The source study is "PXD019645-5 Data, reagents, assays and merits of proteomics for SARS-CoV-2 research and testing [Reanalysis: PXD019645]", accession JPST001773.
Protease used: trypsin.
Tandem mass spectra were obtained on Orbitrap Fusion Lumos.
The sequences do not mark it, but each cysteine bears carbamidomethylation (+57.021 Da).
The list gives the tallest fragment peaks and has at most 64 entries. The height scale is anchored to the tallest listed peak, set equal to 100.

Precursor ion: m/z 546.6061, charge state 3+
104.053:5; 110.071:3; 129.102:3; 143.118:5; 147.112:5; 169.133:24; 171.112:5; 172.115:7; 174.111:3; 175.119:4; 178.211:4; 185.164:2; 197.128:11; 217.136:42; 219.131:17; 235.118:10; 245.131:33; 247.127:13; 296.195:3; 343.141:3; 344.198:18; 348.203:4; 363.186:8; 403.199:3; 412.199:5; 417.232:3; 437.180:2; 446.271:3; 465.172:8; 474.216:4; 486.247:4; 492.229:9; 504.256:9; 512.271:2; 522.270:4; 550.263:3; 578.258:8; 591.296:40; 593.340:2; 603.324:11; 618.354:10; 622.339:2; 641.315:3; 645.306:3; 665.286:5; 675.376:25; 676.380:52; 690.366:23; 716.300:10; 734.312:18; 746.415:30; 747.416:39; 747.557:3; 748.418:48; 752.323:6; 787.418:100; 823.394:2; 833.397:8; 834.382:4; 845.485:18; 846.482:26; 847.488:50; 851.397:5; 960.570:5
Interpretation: DDPHLSSVPVVESEK (99%)
Modified residues: none | Formula: C70H112N18O27 | Theoretical neutral mass: 1636.7944 Da | Error: +1.2 ppm
What each peak is: imm(H) at 110.071, y1-H2O at 129.102, y1 at 147.112, internal-VPV at 296.195, internal-PHL at 348.203, y3 at 363.186, a4 at 437.180, b4 at 465.172, y4-H2O at 474.216, y4 at 492.229, internal-PVVES at 512.271, y10-NH3^2 at 522.270, a5 at 550.263, b5 at 578.258, y5 at 591.296, internal-PVVESE at 641.315, b6 at 665.286, y6 at 690.366, b7-H2O at 734.312, b7 at 752.323, y7 at 787.418